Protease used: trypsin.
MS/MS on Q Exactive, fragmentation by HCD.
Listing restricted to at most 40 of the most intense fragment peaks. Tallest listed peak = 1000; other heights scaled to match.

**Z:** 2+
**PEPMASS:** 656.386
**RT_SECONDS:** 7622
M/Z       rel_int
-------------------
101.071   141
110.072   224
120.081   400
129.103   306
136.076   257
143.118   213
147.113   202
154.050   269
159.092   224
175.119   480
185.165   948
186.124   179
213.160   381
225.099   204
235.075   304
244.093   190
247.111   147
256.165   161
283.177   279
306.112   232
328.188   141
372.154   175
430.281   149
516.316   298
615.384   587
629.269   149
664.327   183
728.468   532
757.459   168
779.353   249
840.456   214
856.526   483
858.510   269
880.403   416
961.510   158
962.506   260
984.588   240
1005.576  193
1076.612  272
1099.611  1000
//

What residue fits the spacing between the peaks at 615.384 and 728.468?
The gap amounts to 113.084; the matching residue is leucine or isoleucine (L/I) at residue mass 113.084.

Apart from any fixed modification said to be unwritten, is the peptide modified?
No, none.

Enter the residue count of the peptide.
A total of 11 residues.

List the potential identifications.
1. LVDQQIVEIVR | 99%

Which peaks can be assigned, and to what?
Imm-Q (101.07), y1 (175.12), a2 (185.17), b2 (213.16), internal DQ (244.09), b3 (328.19), internal DQQ (372.15), y4 (516.32), y5 (615.38), y6 (728.47), y7 (856.53), y8 (984.59), y9 (1099.61)

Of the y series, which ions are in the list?
y1, y4, y5, y6, y7, y8 and y9.

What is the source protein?
NADH dehydrogenase [ubiquinone] 1 beta subcomplex subunit 10 (NDUFB10, A0A8V0Z863, Gallus gallus), residues 97 to 107.